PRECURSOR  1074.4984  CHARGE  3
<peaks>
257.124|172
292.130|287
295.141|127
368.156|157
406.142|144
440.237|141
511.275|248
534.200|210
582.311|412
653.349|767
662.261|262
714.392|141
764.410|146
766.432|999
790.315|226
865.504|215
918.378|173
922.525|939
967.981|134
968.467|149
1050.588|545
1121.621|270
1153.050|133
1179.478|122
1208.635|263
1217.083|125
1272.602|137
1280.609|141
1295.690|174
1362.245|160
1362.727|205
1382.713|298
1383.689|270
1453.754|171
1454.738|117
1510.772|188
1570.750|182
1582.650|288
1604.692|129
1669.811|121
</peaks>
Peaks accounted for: 440.237 -> y3 +QHR; 511.275 -> y4 +A; 582.311 -> y5 +A; 653.349 -> y6 +A; 766.432 -> y7 +I; 865.504 -> y8 +V; 922.525 -> y9 +G; 1050.588 -> y10 +Q; 1121.621 -> y11 +A; 1295.690 -> y13 +SS; 1382.713 -> y14 +S; 1453.754 -> y15 +A; 1280.609 -> y23^2+; 406.142 -> b3 +(pyro)-QMY; 534.200 -> b4 +Q; 662.261 -> b5 +Q; 790.315 -> b6 +Q; 918.378 -> b7 +Q; 1582.650 -> b12; 257.124 -> int(QQ); 292.130 -> int(YQ)
Top candidate: (pyro)-QMYQQQQEEYKDWASSSAQGVIAAAQHR
Confidence: 0.99
Could also be: none close
Theoretical neutral mass: 3220.4632 Da
Precursor error: +3.1 ppm
Protein: Transcription factor 20 (Tcf20, Q9EPQ8)
Location: 1116-1143
Species: Mus musculus
Measured neutral mass: 3220.473 Da

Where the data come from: The material is from Mus musculus. Experimental condition: material: nuclear extract; extract: GFP-trap immunoprecipitate. Enzyme used for proteolysis: trypsin. Acquisition: HCD on Q Exactive HF-X.